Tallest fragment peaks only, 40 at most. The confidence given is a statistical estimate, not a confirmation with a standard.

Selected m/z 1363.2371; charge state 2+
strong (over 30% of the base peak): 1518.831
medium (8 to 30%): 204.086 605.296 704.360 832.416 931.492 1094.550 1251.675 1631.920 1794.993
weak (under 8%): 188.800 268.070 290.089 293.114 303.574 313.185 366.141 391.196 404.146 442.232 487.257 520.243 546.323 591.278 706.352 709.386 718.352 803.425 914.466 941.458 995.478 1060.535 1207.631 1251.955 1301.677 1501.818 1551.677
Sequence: LAQEYVQVYIPGLPANFLYSLQAK - 90%
Modifications: none
Elemental formula: C130H197N29O35
Explained intensity: 78%
Backbone bonds with an ion: 11 of 23
Source protein: Multidrug and toxin extrusion protein (SLC47A2, A0A3Q1MWZ9)
Observed mass: 2724.460 Da
Order not shown by the fragments: L1-Q3, P11-L13, P14-L18, S20-K24
Fragment annotation: 293.114 -> int. EY; 313.185 -> b3; 391.196 -> int. YVQ; 442.232 -> b4; 520.243 -> int. QEYV; 546.323 -> y5; 605.296 -> b5; 704.360 -> b6; 706.352 -> int. PANFLY; 709.386 -> y6; 832.416 -> b7; 914.466 -> b8-NH3; 931.492 -> b8; 1094.550 -> b9; 1207.631 -> b10; 1251.675 -> y11; 1501.818 -> y14-NH3; 1518.831 -> y14; 1631.920 -> y15; 1794.993 -> y16

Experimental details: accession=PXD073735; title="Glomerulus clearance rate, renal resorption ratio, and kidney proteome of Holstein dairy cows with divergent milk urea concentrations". Source species: Bos taurus. Sample conditions: strain: German Holstein; material: kidney cortex and medulla; medium: total mixed ration, 15% crude protein. The protease used was trypsin. The spectra were recorded on Q Exactive HF.